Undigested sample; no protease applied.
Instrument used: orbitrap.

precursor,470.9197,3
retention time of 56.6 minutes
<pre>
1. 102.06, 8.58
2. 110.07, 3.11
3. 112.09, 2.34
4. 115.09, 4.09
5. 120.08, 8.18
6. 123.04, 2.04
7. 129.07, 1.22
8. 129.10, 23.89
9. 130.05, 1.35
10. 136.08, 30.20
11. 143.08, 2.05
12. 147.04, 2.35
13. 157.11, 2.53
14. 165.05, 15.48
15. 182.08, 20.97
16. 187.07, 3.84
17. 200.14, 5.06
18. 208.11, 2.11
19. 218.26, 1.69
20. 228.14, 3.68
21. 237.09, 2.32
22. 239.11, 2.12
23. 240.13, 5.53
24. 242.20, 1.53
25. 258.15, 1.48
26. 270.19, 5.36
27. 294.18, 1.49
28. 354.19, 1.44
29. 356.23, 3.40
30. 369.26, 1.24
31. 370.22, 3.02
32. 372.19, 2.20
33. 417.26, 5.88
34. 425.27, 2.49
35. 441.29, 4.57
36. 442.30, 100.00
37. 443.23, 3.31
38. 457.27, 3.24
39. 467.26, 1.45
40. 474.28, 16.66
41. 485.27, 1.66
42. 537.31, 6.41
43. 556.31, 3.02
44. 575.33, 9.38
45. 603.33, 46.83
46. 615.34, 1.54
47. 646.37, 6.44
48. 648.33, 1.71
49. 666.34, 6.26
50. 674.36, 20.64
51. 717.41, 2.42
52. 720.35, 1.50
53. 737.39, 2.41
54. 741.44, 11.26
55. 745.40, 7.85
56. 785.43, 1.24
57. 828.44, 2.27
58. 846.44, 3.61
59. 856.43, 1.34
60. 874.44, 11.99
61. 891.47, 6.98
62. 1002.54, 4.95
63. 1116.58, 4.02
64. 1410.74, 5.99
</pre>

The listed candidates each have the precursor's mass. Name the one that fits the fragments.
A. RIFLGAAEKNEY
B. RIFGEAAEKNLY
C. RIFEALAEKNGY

RIFGEAAEKNLY (B). Matches among the b and y ions: 5 for A, 14 for B and 5 for C.

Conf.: 99%
Marked peaks: [(102.06, "E immonium"), (112.09, "R-17 immonium"), (115.09, "internal AA-28"), (120.08, "F immonium"), (136.08, "Y immonium"), (143.08, "internal AA"), (182.08, "y1"), (187.07, "internal GE"), (200.14, "internal NL-28"), (228.14, "internal NL"), (240.13, "internal EK-18"), (242.20, "a2"), (258.15, "internal EK"), (270.19, "b2"), (356.23, "internal KNL"), (372.19, "internal EKN"), (417.26, "b3"), (443.23, "internal AEKN"), (474.28, "b4"), (485.27, "internal EKNL"), (537.31, "y4"), (575.33, "a5"), (603.33, "b5"), (615.34, "b11^2"), (646.37, "a6"), (648.33, "y5-18"), (666.34, "y5"), (674.36, "b6"), (717.41, "a7"), (720.35, "y6-17"), (737.39, "y6"), (745.40, "b7"), (846.44, "a8"), (856.43, "b8-18"), (874.44, "b8"), (1002.54, "b9"), (1116.58, "b10"), (1410.74, "prec")]